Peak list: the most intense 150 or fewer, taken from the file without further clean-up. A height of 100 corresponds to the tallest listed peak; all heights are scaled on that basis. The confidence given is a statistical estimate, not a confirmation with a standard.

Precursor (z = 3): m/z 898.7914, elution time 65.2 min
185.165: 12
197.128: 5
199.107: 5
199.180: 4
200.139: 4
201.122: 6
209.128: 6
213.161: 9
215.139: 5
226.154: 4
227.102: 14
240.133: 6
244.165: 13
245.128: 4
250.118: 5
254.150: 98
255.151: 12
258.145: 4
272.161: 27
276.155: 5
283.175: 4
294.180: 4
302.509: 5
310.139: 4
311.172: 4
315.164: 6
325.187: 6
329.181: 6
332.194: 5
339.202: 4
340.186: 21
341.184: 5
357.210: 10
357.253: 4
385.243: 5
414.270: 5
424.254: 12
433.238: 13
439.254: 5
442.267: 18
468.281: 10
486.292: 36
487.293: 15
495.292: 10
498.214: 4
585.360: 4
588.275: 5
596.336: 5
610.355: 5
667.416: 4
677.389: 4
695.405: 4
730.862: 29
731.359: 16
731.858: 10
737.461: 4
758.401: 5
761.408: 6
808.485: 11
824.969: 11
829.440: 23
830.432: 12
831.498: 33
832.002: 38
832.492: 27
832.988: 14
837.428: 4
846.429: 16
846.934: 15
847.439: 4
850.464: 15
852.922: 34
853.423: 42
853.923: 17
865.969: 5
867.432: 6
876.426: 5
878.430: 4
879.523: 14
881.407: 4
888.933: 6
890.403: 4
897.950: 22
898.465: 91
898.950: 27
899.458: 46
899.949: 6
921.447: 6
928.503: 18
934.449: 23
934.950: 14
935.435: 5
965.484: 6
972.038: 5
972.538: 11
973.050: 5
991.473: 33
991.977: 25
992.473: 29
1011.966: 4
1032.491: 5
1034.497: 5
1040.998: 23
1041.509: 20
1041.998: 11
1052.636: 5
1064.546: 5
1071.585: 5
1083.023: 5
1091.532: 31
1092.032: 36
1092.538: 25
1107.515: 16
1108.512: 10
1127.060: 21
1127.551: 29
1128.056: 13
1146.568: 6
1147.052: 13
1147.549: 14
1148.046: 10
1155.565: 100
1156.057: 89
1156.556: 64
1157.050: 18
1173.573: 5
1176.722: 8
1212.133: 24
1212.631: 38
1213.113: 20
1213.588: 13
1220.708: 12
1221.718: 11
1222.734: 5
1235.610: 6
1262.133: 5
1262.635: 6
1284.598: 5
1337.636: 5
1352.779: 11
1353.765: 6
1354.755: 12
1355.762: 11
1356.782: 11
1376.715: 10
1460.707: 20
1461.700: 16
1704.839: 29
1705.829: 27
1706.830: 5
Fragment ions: 185.165 internal-VL-CO, 197.128 internal-TL-H2O, 200.139 y2-H2O, 201.122 y2-NH3, 213.161 internal-VL, 215.139 internal-TL, 244.165 a3, 245.128 internal-PF, 254.150 b3-H2O, 255.151 b3-H2O+i, 272.161 b3, 311.172 internal-NTL-H2O, 315.164 y3-NH3, 329.181 internal-NTL, 332.194 y3, 357.253 a4, 385.243 b4, 414.270 a5, 424.254 b5-H2O, 433.238 y4, 442.267 b5, 495.292 b6-H2O, 596.336 b7-H2O, 695.405 b8-H2O, 730.862 y13^2, 731.359 y13^2+i, 731.858 y13^2+2i, 761.408 y7, 852.922 y15^2, 853.423 y15^2+i, 853.923 y15^2+2i, 921.447 y8, 934.449 y16^2, 934.950 y16^2+i, 991.473 y17^2, 991.977 y17^2+i, 992.473 y17^2+2i, 1032.491 y18-NH3^2, 1040.998 y18^2, 1083.023 y19-NH3^2, 1091.532 y19^2, 1092.032 y19^2+i, 1092.538 y19^2+2i, 1107.515 y10, 1108.512 y10+i, 1127.060 y20^2, 1146.568 y21-H2O^2, 1147.052 y21-NH3^2, 1147.549 y21-NH3^2+i, 1148.046 y21-NH3^2+2i, 1155.565 y21^2, 1156.057 y21^2+i, 1156.556 y21^2+2i, 1157.050 y21^2+3i, 1173.573 b22-NH3^2, 1235.610 y11, 1460.707 y13, 1461.700 y13+i, 1704.839 y15, 1705.829 y15+i, 1706.830 y15+2i
Peptide matches: {"ATVLGATVNYPFPQKDAC[Carbamidomethyl]NTLTNAK": "near certain, 99%"}
Formula: C118H188N32O38S
Calculated monoisotopic mass: 2693.3483 Da
Matched intensity: 53%
Bonds covered: 15 of 24
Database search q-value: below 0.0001
From protein: MD-2-related lipid-recognition domain-containing protein (A0A7M7QFE0)
Taxon: Nasonia vitripennis
Residues whose order the peaks leave open: A1-V3, P11-F12, P13-Q14, D16-A17, N19-L21, N23-K25

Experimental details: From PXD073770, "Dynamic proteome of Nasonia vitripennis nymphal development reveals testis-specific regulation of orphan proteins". Organism of origin: Nasonia vitripennis. Digestion protease: trypsin. Analysis was carried out on Q Exactive HF.